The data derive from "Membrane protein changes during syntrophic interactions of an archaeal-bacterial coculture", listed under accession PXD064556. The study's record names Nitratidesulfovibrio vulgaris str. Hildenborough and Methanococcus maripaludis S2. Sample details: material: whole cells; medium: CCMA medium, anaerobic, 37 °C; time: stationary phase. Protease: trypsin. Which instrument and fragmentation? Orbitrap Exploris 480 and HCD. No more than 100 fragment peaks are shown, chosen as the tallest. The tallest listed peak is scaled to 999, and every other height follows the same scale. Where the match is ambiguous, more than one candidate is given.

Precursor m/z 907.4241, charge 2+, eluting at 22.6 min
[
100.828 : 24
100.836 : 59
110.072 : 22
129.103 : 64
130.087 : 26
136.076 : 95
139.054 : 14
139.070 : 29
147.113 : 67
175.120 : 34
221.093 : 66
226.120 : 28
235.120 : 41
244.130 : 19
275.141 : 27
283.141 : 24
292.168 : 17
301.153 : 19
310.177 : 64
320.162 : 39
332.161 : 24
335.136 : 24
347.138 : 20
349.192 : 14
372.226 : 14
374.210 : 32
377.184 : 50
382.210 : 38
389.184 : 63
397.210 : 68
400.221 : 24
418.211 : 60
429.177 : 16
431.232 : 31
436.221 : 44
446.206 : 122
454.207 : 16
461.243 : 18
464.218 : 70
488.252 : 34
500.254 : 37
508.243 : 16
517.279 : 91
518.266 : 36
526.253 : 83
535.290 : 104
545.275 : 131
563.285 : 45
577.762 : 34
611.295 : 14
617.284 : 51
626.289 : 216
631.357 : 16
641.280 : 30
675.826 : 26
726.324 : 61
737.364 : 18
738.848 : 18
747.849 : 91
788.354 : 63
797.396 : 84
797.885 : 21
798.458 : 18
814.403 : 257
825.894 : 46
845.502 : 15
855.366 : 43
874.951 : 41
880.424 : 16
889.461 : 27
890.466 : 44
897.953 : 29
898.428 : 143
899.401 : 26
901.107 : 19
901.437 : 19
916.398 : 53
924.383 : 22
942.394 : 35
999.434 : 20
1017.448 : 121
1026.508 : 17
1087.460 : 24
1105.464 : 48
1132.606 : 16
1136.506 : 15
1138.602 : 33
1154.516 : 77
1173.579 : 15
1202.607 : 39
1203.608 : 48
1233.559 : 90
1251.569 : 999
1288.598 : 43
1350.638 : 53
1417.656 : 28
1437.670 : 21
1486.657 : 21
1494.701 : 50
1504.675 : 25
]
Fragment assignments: y1 +K (147.113), y2 +Y (310.177), y3 +S (397.210), y4 +E (526.253), y5 +D (641.280), y6 +F (788.354), y8 +TQ (1017.448), y9 +H (1154.516), y9^2 (577.762), y10 +P (1251.569), y10^2 (626.289), y11 +V (1350.638), y11^2 (675.826), y12 +S (1437.670), y13 +G (1494.701), y13^2 (747.849), y15^2 +GV (825.894), b2 +YG (221.093), b3 +V (320.162), b4 +G (377.184), b5 +S (464.218), b6 +V (563.285), b8 +PH (797.396), b10 +TQ (1026.508), b11 +F (1173.579), b12 +D (1288.598), b13 +E (1417.656), b14 +S (1504.675), y1-H2O (129.103), y1-NH3 (130.087), y4-H2O (508.243), y9-H2O (1136.506), y10-H2O (1233.559), y10-H2O^2 (617.284), y13-H2O^2 (738.848), b5-H2O (446.206), b6-H2O (545.275), b14-H2O (1486.657), a3 (292.168), a5 (436.221), a6 (535.290), int VGS-H2O (226.120), int PH (235.120), int VGS (244.130), int GVGS (301.153), int PHTQF (611.295), int PHTQFD (726.324), immonium H (110.072), immonium Y (136.076)
Leading candidate: YGVGSVPHTQFDESYK (0.99)
Mods: none
Molecular formula: C82H116N20O27
Calculated mass: 1812.8319 Da
Precursor error: +1.0 ppm
Matched intensity: 66%
Backbone bonds with an ion: 14 of 15
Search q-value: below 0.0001
Protein match: AhpF family protein/thioredoxin reductase (DVU_0283, Q72FD1)
Location: 287-302
Stretches of unproven order: T9-Q10